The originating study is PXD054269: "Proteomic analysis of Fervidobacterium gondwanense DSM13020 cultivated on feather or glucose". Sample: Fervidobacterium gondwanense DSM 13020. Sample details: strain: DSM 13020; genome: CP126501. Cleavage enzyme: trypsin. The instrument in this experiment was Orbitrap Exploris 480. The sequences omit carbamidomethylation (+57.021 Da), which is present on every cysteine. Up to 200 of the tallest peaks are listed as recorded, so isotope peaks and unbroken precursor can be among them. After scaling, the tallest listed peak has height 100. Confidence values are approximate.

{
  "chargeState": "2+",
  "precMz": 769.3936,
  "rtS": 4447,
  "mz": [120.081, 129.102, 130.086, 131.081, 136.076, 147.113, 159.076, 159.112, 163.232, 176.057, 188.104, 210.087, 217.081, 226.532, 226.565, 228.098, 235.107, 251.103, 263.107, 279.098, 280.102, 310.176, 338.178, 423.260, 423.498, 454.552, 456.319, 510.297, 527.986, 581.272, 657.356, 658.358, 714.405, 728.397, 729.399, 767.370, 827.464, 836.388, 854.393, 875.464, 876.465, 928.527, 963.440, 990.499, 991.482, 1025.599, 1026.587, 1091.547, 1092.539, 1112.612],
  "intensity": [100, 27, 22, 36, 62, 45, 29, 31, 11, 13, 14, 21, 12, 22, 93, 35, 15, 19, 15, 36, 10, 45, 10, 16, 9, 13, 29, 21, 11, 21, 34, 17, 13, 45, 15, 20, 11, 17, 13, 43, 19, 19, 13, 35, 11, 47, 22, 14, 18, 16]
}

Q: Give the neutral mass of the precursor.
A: Taking the proton mass 1.00728 off the m/z and then multiplying by 2 gives 1536.773 Da.

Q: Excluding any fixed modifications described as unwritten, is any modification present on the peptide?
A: None.

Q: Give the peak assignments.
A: 147.113 -> y1 +K; 456.319 -> y4 +PIV; 714.405 -> y6 +EE; 928.527 -> y8 +TL; 1025.599 -> y9 +P; 1112.612 -> y10 +S; 279.098 -> b2 +YD; 129.102 -> y1-H2O; 130.086 -> y1-NH3; 251.103 -> a2; 120.081 -> imm. F; 136.076 -> imm. Y; 280.102 -> b2 M+1

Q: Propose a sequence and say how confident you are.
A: YDFSPTLEEPIVK
Confidence in the match: 0.99

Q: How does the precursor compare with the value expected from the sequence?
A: From the calculated m/z, 769.3929, an error of +1.0 ppm follows.

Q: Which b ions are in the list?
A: b2.

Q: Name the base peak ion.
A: The peak at m/z 120.081 belongs to imm. F, i.e. the immonium ion of phenylalanine.